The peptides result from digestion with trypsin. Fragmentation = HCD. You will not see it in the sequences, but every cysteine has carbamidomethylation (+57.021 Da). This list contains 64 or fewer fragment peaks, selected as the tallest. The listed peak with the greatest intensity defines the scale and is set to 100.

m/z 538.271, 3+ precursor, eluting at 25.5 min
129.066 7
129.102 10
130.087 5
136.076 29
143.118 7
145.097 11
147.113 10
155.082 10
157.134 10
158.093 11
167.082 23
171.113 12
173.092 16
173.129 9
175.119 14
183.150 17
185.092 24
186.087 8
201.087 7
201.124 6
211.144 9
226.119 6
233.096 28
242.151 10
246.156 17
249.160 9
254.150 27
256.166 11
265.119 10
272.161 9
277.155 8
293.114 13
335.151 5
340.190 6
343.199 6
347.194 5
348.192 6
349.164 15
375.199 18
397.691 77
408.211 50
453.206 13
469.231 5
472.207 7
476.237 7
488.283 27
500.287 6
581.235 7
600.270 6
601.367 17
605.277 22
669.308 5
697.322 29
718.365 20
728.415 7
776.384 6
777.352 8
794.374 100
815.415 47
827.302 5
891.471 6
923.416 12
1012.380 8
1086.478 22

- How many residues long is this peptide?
  It has 14 residues.

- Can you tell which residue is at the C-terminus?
  Arginine (R)

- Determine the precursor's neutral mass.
  Neutral mass = 3 × (m/z − 1.00728) = 1611.791 Da.

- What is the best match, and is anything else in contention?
  ATVAAIYEPPQHCR
Conf.: 0.99

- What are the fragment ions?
  136.076 (immonium Y), 143.118 (int VA-CO), 145.097 (a2), 155.082 (b2-H2O), 158.093 (y1-NH3), 171.113 (int VA), 173.092 (b2), 173.129 (int TV-CO), 175.119 (y1), 201.124 (int TV), 226.119 (int PQ), 242.151 (int VAA), 249.160 (int IY-CO), 254.150 (b3-H2O), 256.166 (int AAI), 265.119 (int YE-CO), 272.161 (b3), 277.155 (int IY), 293.114 (int YE), 335.151 (y2), 343.199 (b4), 348.192 (int AIY), 349.164 (y5^2), 397.691 (y6^2), 453.206 (y7-H2O^2), 472.207 (y3), 600.270 (y4), 697.322 (y5), 777.352 (y6-NH3), 794.374 (y6), 923.416 (y7), 1086.478 (y8)
Another precursor seems to contribute: EMPLEEAEK (2+, m/z 538.25): 147.113 (y1), 347.194 (y3), 476.237 (y4), 605.277 (y5), 718.365 (y6), 815.415 (y7)